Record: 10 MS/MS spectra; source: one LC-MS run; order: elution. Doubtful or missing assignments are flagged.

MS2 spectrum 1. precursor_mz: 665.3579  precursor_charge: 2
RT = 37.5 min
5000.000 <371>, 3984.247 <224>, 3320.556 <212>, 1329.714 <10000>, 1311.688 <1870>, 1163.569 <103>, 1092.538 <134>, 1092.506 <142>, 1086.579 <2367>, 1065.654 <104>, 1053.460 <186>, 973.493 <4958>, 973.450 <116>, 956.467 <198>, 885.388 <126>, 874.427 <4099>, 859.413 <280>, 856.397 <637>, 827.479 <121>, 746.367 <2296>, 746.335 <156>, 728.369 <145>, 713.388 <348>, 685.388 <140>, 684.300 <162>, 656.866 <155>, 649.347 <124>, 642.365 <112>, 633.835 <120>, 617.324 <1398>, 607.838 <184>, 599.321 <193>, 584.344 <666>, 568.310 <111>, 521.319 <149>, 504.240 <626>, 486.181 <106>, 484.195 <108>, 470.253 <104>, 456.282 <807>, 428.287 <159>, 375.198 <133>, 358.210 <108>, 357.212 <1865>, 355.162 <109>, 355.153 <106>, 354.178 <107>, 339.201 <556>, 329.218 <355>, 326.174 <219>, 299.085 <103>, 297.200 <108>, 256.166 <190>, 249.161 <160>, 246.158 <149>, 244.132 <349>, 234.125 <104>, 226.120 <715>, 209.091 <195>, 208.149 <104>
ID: DKIVQEIEEAR [confident, 99%]
Ions assigned: 226.120: b2-H2O; 244.132: b2; 246.158: y2; 329.218: a3; 339.201: b3-H2O; 357.212: b3; 375.198: y3; 428.287: a4; 456.282: b4; 504.240: y4; 584.344: b5; 599.321: y5-H2O; 607.838: y10^2; 617.324: y5; 685.388: a6; 713.388: b6; 746.367: y6; 874.427: y7; 956.467: y8-NH3; 973.493: y8; 1086.579: y9

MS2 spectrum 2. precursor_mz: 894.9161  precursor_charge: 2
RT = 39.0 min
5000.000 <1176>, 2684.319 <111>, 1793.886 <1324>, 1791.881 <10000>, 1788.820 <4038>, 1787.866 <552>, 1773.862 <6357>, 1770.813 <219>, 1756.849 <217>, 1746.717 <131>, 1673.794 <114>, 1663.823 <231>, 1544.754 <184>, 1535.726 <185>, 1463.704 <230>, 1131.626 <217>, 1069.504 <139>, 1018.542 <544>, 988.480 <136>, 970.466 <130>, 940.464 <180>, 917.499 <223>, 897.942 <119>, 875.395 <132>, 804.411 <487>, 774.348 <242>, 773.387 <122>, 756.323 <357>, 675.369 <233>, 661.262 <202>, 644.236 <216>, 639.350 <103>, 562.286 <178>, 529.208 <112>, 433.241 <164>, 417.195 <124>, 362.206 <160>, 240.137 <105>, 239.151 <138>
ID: DEFGSAIEHSEQANVR [probable, 90%]
Ions assigned: 940.464: y8; 1069.504: y9; 1544.754: y14; 1673.794: y15; 1788.820: p

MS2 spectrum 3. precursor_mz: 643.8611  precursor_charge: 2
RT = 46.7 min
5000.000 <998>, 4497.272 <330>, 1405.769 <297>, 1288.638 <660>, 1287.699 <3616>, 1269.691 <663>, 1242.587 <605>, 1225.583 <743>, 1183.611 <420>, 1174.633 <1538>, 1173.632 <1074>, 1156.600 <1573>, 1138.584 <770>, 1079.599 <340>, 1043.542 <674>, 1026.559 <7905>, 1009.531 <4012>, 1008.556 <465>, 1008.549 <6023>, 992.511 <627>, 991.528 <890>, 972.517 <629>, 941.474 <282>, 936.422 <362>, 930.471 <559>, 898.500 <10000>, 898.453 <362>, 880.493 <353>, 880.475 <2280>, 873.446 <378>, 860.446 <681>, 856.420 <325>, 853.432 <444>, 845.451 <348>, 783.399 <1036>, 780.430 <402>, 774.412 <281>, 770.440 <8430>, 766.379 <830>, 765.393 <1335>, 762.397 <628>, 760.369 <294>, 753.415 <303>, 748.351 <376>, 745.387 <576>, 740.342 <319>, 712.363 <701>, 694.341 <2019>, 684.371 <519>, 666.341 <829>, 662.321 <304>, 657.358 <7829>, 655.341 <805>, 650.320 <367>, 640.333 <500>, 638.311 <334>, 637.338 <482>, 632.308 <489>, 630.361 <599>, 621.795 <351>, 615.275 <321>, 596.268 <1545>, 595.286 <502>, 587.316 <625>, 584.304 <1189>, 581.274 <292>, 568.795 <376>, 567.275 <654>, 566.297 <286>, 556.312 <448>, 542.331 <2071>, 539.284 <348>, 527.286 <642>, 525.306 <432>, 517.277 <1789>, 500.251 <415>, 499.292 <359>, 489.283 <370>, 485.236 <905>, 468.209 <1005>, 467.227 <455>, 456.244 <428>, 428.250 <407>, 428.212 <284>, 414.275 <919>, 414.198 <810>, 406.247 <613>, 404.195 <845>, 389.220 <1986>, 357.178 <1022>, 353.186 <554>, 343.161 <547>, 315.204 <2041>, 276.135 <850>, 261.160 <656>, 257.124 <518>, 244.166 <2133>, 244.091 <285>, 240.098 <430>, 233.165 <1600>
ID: LFQQIDQVAPK [confident, 99%]
Ions assigned: 233.165: a2; 244.091: int(DQ); 244.166: y2; 257.124: int(QQ); 261.160: b2; 276.135: int(FQ); 315.204: y3; 343.161: int(DQV); 357.178: int(QID); 389.220: b3; 404.195: int(FQQ); 414.198: int(DQVA); 414.275: y4; 456.244: int(IDQV); 485.236: int(QQID); 489.283: a4; 500.251: b4-NH3; 517.277: b4; 525.306: y5-NH3; 542.331: y5; 587.316: y10^2; 630.361: b5; 640.333: y6-NH3; 657.358: y6; 745.387: b6; 753.415: y7-NH3; 770.440: y7; 845.451: a7; 856.420: b7-NH3; 873.446: b7; 880.493: y8-H2O; 898.500: y8; 972.517: b8; 1008.549: y9-H2O; 1009.531: y9-NH3; 1026.559: y9; 1156.600: y10-NH3; 1173.632: y10; 1174.633: y10 isotope

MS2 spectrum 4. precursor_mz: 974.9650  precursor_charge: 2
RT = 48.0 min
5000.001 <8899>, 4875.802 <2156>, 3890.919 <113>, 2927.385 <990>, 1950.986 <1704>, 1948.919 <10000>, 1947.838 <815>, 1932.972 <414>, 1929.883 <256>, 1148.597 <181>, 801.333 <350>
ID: RPASNC[+57.0215]DPYDVTDALVR [possible, 60%] or anything else [possible, 40%]
Ions assigned: 801.333: b7; 1148.597: y10; 1948.919: p

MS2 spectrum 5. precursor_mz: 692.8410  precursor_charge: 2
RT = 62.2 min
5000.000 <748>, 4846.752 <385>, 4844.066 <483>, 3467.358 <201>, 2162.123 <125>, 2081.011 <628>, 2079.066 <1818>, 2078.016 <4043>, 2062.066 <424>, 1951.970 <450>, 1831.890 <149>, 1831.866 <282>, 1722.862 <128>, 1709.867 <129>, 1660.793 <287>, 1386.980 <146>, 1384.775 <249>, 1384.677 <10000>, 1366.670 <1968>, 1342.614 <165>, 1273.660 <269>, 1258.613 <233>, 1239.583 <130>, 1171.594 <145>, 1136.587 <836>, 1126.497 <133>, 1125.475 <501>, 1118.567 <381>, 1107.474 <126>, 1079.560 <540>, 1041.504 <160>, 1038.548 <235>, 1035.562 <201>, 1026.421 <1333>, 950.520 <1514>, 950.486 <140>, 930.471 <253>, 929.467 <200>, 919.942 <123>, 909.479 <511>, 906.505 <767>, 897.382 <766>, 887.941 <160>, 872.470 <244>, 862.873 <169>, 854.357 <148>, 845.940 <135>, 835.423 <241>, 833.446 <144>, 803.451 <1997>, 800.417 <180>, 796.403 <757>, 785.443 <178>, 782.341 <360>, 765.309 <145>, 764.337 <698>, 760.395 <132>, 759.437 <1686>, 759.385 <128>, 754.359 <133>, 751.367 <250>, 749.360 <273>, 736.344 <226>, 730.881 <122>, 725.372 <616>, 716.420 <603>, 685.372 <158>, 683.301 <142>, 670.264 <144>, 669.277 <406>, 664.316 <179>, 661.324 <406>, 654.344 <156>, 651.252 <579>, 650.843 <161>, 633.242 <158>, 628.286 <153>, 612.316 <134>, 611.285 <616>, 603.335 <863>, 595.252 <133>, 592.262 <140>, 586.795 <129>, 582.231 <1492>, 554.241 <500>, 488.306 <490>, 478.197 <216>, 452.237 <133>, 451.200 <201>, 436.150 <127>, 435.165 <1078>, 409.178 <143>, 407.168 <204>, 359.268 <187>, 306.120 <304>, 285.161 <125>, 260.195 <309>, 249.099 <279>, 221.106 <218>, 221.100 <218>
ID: [-17.0265]-QHGEFSIDEVIK [confident, 99%]
Ions assigned: 221.106: a2; 249.099: b2; 260.195: y2; 306.120: b3; 359.268: y3; 407.168: a4; 435.165: b4; 488.306: y4; 554.241: b10-H2O^2; 582.231: b5; 603.335: y5; 611.285: b11-NH3^2; 651.252: b6-H2O; 716.420: y6; 764.337: b7-H2O; 765.309: b7-NH3; 782.341: b7; 785.443: y7-H2O; 803.451: y7; 897.382: b8; 950.520: y8; 1026.421: b9; 1079.560: y9; 1107.474: b10-H2O; 1118.567: y10-H2O; 1125.475: b10; 1136.587: y10; 1273.660: y11; 1384.677: p

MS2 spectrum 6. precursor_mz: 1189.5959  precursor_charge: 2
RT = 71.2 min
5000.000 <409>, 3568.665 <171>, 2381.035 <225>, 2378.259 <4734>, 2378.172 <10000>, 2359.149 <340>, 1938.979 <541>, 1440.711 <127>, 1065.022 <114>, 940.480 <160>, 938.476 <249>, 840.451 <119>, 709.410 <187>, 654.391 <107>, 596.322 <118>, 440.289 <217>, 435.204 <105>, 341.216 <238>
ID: HLMTLINDPLGTHSVQWMER [possible, 60%] or anything else [possible, 40%]
Ions assigned: 435.204: y3; 596.322: b5; 709.410: b6; 938.476: b8; 1440.711: y12; 2378.172: p

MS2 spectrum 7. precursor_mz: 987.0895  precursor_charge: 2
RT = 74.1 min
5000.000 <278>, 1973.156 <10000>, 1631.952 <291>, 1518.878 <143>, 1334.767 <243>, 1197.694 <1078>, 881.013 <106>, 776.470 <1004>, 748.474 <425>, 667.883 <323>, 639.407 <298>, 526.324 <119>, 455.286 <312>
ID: LVELLAHPILNVQSSALR [probable, 90%]
Ions assigned: 455.286: b4; 639.407: b6; 667.883: y12^2; 748.474: a7; 776.470: b7; 881.013: y16^2; 1197.694: y11; 1334.767: y12; 1518.878: y14; 1631.952: y15; 1973.156: p

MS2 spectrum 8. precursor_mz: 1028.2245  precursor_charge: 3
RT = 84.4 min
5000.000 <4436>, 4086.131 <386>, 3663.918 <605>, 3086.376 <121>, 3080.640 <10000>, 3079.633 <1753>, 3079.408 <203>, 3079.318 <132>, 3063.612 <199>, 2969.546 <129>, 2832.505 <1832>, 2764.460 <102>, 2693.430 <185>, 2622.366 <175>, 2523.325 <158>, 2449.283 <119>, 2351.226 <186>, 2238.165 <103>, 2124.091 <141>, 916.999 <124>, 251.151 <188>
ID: IHPISAVQIEYSPFSLDIEREEIGVLK [possible, 60%] or anything else [possible, 40%]
Ions assigned: 251.151: b2; 2124.091: y18; 2622.366: y23; 2832.505: y25; 2969.546: y26

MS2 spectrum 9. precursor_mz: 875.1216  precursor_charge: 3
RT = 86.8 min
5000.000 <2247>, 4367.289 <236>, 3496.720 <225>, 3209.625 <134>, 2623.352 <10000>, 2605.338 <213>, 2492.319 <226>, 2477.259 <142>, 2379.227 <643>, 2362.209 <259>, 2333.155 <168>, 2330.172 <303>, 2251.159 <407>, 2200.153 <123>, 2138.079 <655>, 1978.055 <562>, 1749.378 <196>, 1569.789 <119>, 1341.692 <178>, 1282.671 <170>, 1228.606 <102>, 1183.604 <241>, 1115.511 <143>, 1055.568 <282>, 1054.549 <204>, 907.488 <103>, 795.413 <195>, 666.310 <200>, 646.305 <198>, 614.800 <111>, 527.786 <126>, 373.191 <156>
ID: MLQIC[+57.0215]PEKDIIVEFIKNEEFK [confident, 99%]
Ions assigned: 373.191: b3; 527.786: y8^2; 614.800: b10^2; 646.305: b5; 666.310: y5; 907.488: y7; 1054.549: y8; 1115.511: b9; 1183.604: y9; 1228.606: b10; 1282.671: y10; 1341.692: b11; 1569.789: b13; 1978.055: y16; 2138.079: y17; 2251.159: y18; 2330.172: b19; 2362.209: y19-NH3; 2379.227: y19; 2477.259: b20; 2492.319: y20; 2623.352: p

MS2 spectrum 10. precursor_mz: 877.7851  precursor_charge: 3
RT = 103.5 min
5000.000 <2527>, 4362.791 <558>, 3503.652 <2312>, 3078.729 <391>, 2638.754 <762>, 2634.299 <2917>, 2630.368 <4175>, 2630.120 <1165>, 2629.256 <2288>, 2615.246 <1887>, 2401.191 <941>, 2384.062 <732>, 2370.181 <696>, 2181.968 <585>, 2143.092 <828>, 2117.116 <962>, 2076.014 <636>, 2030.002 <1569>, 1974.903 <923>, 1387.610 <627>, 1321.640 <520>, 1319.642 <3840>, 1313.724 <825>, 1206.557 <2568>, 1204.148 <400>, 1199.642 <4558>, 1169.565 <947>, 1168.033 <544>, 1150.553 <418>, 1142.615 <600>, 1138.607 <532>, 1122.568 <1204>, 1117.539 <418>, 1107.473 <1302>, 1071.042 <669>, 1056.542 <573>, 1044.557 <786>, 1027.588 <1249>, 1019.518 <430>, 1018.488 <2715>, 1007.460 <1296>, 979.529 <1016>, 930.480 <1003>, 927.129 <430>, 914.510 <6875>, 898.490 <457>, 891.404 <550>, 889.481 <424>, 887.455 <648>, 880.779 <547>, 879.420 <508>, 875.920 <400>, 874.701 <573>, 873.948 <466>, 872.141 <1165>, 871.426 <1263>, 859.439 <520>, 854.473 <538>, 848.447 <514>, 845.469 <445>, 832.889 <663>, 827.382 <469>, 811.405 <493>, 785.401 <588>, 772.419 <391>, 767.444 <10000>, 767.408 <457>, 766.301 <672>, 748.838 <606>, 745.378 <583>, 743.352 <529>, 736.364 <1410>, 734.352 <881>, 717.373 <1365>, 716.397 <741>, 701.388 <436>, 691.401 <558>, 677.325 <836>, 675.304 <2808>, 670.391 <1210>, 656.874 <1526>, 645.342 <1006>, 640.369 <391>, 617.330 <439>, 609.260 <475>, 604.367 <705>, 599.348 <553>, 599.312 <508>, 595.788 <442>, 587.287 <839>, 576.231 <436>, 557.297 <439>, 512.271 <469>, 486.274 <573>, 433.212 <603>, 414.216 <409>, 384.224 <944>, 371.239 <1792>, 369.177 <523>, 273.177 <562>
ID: IVTDDMPVFMGLIGDLFPALDVPR [probable, 90%]
Ions assigned: 371.239: y3; 384.224: y7^2; 433.212: int(GDLF); 486.274: y4; 599.348: y5; 645.342: int(PVFMGL); 656.874: y12^2; 670.391: y6; 675.304: b6; 767.444: y7; 871.426: b8; 914.510: y8; 1018.488: b9; 1027.588: y9; 1044.557: y19^2; 1142.615: y10; 1199.642: y11; 1206.557: b11; 1319.642: b12; 2401.191: y22-H2O

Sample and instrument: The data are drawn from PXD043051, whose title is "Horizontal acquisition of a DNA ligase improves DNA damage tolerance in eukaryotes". The sample analysed here came from Adineta vaga. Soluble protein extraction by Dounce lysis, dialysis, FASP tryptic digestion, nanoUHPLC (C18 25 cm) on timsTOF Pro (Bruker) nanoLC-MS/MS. Conditions of this sample: material: whole animal soluble protein extract. The protease used was trypsin. The experiment used timsTOF Pro as its mass spectrometer.